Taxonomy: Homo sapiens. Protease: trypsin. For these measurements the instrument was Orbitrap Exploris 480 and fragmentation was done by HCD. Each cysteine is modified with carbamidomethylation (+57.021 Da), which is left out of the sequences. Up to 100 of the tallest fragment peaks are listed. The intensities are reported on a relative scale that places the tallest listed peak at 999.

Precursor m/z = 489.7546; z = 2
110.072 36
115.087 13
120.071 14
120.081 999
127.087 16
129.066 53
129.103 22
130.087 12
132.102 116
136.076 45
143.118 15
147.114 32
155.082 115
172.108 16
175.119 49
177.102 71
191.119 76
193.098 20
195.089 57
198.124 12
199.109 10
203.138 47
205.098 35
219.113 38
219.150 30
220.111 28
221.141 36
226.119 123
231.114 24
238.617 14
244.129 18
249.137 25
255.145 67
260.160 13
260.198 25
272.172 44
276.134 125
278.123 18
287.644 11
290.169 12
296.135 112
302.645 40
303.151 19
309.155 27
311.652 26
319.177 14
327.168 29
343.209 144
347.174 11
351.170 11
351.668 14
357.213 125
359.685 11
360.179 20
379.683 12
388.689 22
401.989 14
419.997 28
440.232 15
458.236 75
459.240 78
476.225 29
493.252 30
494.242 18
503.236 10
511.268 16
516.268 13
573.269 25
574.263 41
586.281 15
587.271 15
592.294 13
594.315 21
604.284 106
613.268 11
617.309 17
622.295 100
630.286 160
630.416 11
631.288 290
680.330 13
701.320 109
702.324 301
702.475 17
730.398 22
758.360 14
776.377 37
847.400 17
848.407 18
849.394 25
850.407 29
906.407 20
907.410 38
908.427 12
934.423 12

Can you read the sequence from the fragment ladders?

At charge 2+, a precursor m/z of 489.7546 gives a neutral mass of 977.495 Da.

Series: y; read from: C-terminus; start: water plus a proton (19.018):
y1 132.102: +113.084 = L/I
y2 203.138: +71.036 = A
y3 260.160: +57.022 = G
y4 357.213: +97.053 = P
Remainder from the last y ion to MH+: 621.29 = unidentified residues

Reading the b ions from the N-terminus, with a proton (1.007) as the start:
b2 195.089: +194.082 = perhaps G + H (order unknown)
b3 296.135: +101.046 = T
b5 494.242: +198.107 = perhaps P + T (order unknown)
b6 622.295: +128.053 = Q
b8 776.377: +154.082 = perhaps G + P (order unknown)
b9 847.400: +71.023 = A
Spacing between the final b ion and MH+ minus water: 113.09 = L/I

Reading, N- to C-terminus: {194.082}T{198.107}QPGAL (unresolved stretches are given as masses). L = Leu or Ile.

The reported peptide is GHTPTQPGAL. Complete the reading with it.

The gap of 194.082 is GH, calculated 194.080.
The gap of 198.107 is PT, calculated 198.100.
The whole peptide comes to 977.493 Da, against 977.495 measured.

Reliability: 0.99
What each peak is:
132.10  y(1)
203.14  y(2)
260.16  y(3)
357.21  y(4)
195.09  b(2)
296.14  b(3)
494.24  b(5)
622.30  b(6)
311.65  b(6)²⁺
360.18  b(7)²⁺
776.38  b(8)
388.69  b(8)²⁺
847.40  b(9)
278.12  b(3)-H2O
476.23  b(5)-H2O
238.62  b(5)-H2O²⁺
604.28  b(6)-H2O
302.65  b(6)-H2O²⁺
702.32  b(7)-NH3
351.17  b(7)-H2O²⁺
351.67  b(7)-NH3²⁺
758.36  b(8)-H2O
379.68  b(8)-H2O²⁺
226.12  int PGA
309.16  int PTQ-H2O
327.17  int PTQ
110.07  Imm-H
848.41  b(9) M+1